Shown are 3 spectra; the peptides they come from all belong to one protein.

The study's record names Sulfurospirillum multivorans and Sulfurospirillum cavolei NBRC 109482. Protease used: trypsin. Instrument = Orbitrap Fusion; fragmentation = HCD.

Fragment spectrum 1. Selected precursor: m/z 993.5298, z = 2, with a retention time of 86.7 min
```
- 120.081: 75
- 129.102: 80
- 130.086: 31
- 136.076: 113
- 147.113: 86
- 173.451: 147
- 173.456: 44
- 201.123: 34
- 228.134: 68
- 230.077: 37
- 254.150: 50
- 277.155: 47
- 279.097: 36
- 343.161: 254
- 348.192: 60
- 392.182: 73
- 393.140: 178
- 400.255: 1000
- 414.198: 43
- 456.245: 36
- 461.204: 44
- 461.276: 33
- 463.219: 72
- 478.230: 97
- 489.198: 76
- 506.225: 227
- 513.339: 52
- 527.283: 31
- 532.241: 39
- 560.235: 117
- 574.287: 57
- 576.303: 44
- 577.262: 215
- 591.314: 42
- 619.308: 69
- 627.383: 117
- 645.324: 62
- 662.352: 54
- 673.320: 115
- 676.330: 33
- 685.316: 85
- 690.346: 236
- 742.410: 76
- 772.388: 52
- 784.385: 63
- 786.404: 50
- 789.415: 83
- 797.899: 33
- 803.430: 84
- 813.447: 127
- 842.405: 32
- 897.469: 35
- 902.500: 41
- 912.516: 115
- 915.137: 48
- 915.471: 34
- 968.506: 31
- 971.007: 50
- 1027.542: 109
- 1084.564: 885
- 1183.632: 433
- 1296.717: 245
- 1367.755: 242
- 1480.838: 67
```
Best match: INDYLALVGDVADNIPGVK
Conf.: 99%
Fragment assignments:
```
- 120.081: 75 <?>
- 129.102: 80 <y1-H2O>
- 130.086: 31 <y1-NH3>
- 136.076: 113 <imm Y>
- 147.113: 86 <y1>
- 173.451: 147 <?>
- 173.456: 44 <?>
- 201.123: 34 <?>
- 228.134: 68 <b2>
- 230.077: 37 <int. ND>
- 254.150: 50 <int. PGV>
- 277.155: 47 <int. YL>
- 279.097: 36 <int. DY>
- 343.161: 254 <b3>
- 348.192: 60 <int. YLA>
- 392.182: 73 <int. DYL>
- 393.140: 178 <int. NDY>
- 400.255: 1000 <y4>
- 414.198: 43 <int. ADNI>
- 456.245: 36 <?>
- 461.204: 44 <?>
- 461.276: 33 <int. YLAL>
- 463.219: 72 <int. DYLA>
- 478.230: 97 <a4>
- 489.198: 76 <b4-NH3>
- 506.225: 227 <b4>
- 513.339: 52 <y5>
- 527.283: 31 <?>
- 532.241: 39 <?>
- 560.235: 117 <?>
- 574.287: 57 <?>
- 576.303: 44 <?>
- 577.262: 215 <?>
- 591.314: 42 <a5>
- 619.308: 69 <b5>
- 627.383: 117 <y6>
- 645.324: 62 <?>
- 662.352: 54 <a6>
- 673.320: 115 <b6-NH3>
- 676.330: 33 <?>
- 685.316: 85 <?>
- 690.346: 236 <b6>
- 742.410: 76 <y7>
- 772.388: 52 <?>
- 784.385: 63 <?>
- 786.404: 50 <b7-NH3>
- 789.415: 83 <?>
- 797.899: 33 <?>
- 803.430: 84 <b7>
- 813.447: 127 <y8>
- 842.405: 32 <?>
- 897.469: 35 <?>
- 902.500: 41 <b8>
- 912.516: 115 <y9>
- 915.137: 48 <?>
- 915.471: 34 <?>
- 968.506: 31 <?>
- 971.007: 50 <?>
- 1027.542: 109 <y10>
- 1084.564: 885 <y11>
- 1183.632: 433 <y12>
- 1296.717: 245 <y13>
- 1367.755: 242 <y14>
- 1480.838: 67 <y15>
```

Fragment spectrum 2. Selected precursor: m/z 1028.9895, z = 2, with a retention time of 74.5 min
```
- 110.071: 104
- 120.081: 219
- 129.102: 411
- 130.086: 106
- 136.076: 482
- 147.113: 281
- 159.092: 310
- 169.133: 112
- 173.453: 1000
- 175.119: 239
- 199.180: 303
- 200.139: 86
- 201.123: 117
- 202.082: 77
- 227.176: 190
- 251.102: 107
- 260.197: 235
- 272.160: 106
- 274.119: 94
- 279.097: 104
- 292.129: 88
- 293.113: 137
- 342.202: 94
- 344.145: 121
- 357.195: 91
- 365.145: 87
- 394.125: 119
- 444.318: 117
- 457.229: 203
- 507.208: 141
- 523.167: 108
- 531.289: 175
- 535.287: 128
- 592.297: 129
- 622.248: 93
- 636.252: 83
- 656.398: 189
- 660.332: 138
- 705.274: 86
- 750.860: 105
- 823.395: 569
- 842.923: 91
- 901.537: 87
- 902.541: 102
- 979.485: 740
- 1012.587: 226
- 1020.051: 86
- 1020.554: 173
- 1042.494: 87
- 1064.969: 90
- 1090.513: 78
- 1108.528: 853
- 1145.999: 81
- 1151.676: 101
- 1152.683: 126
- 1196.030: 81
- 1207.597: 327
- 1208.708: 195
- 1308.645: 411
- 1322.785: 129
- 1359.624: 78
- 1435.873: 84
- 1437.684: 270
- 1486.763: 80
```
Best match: LLDDYETVEGVYENLER
Conf.: 99%
Fragment assignments:
```
- 110.071: 104 <?>
- 120.081: 219 <?>
- 129.102: 411 <?>
- 130.086: 106 <?>
- 136.076: 482 <imm Y>
- 147.113: 281 <?>
- 159.092: 310 <?>
- 169.133: 112 <?>
- 173.453: 1000 <?>
- 175.119: 239 <y1>
- 199.180: 303 <a2>
- 200.139: 86 <?>
- 201.123: 117 <int. TV>
- 202.082: 77 <?>
- 227.176: 190 <b2>
- 251.102: 107 <int. DY-CO>
- 260.197: 235 <?>
- 272.160: 106 <?>
- 274.119: 94 <?>
- 279.097: 104 <int. DY>
- 292.129: 88 <?>
- 293.113: 137 <int. YE>
- 342.202: 94 <b3>
- 344.145: 121 <int. LDD>
- 357.195: 91 <?>
- 365.145: 87 <?>
- 394.125: 119 <int. DDY>
- 444.318: 117 <?>
- 457.229: 203 <b4>
- 507.208: 141 <int. LDDY>
- 523.167: 108 <int. DDYE>
- 531.289: 175 <y4>
- 535.287: 128 <?>
- 592.297: 129 <?>
- 622.248: 93 <?>
- 636.252: 83 <?>
- 656.398: 189 <?>
- 660.332: 138 <y5>
- 705.274: 86 <?>
- 750.860: 105 <?>
- 823.395: 569 <y6>
- 842.923: 91 <?>
- 901.537: 87 <?>
- 902.541: 102 <?>
- 979.485: 740 <y8>
- 1012.587: 226 <?>
- 1020.051: 86 <?>
- 1020.554: 173 <?>
- 1042.494: 87 <?>
- 1064.969: 90 <?>
- 1090.513: 78 <y9-H2O>
- 1108.528: 853 <y9>
- 1145.999: 81 <?>
- 1151.676: 101 <?>
- 1152.683: 126 <?>
- 1196.030: 81 <?>
- 1207.597: 327 <y10>
- 1208.708: 195 <?>
- 1308.645: 411 <y11>
- 1322.785: 129 <?>
- 1359.624: 78 <?>
- 1435.873: 84 <?>
- 1437.684: 270 <y12>
- 1486.763: 80 <?>
```

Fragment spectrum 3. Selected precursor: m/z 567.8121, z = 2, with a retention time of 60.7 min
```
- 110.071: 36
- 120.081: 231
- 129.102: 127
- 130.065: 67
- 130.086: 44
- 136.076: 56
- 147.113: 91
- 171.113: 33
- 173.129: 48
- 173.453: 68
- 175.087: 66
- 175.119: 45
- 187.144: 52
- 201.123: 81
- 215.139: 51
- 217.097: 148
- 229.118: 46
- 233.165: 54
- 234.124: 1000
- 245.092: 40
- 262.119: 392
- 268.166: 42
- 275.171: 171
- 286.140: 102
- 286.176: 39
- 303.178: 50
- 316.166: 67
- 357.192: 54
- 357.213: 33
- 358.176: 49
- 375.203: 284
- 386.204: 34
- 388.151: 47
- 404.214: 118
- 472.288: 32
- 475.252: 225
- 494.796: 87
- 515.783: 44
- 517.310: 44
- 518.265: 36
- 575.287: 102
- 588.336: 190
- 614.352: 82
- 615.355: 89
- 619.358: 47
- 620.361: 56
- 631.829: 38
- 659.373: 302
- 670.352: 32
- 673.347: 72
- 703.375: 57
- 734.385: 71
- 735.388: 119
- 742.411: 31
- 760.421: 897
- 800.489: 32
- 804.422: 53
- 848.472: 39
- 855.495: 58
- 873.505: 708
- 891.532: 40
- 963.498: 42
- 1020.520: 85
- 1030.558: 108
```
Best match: NFLTAIAEGAK
Conf.: 99%
Fragment assignments:
```
- 110.071: 36 <?>
- 120.081: 231 <imm F>
- 129.102: 127 <y1-H2O>
- 130.065: 67 <?>
- 130.086: 44 <y1-NH3>
- 136.076: 56 <?>
- 147.113: 91 <y1>
- 171.113: 33 <?>
- 173.129: 48 <?>
- 173.453: 68 <?>
- 175.087: 66 <?>
- 175.119: 45 <?>
- 187.144: 52 <int. LT-CO>
- 201.123: 81 <y2-NH3>
- 215.139: 51 <int. LT>
- 217.097: 148 <?>
- 229.118: 46 <?>
- 233.165: 54 <?>
- 234.124: 1000 <a2>
- 245.092: 40 <b2-NH3>
- 262.119: 392 <b2>
- 268.166: 42 <int. LTA-H2O>
- 275.171: 171 <y3>
- 286.140: 102 <?>
- 286.176: 39 <int. LTA>
- 303.178: 50 <?>
- 316.166: 67 <?>
- 357.192: 54 <b3-H2O>
- 357.213: 33 <int. TAIA>
- 358.176: 49 <b3-NH3>
- 375.203: 284 <b3>
- 386.204: 34 <y4-H2O>
- 388.151: 47 <?>
- 404.214: 118 <y4>
- 472.288: 32 <?>
- 475.252: 225 <y5>
- 494.796: 87 <?>
- 515.783: 44 <?>
- 517.310: 44 <?>
- 518.265: 36 <?>
- 575.287: 102 <?>
- 588.336: 190 <y6>
- 614.352: 82 <?>
- 615.355: 89 <?>
- 619.358: 47 <?>
- 620.361: 56 <?>
- 631.829: 38 <?>
- 659.373: 302 <y7>
- 670.352: 32 <?>
- 673.347: 72 <?>
- 703.375: 57 <?>
- 734.385: 71 <?>
- 735.388: 119 <?>
- 742.411: 31 <y8-H2O>
- 760.421: 897 <y8>
- 800.489: 32 <?>
- 804.422: 53 <?>
- 848.472: 39 <?>
- 855.495: 58 <y9-H2O>
- 873.505: 708 <y9>
- 891.532: 40 <?>
- 963.498: 42 <?>
- 1020.520: 85 <?>
- 1030.558: 108 <?>
```

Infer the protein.
DNA polymerase I (polA, A0AA86ALH8, Sulfurospirillum multivorans).

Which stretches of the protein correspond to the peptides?
INDYLALVGDVADNIPGVK (172-190), LLDDYETVEGVYENLER (200-216), NFLTAIAEGAK (760-770).

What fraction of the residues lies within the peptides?
Coverage: 47 of 885 residues, 5%.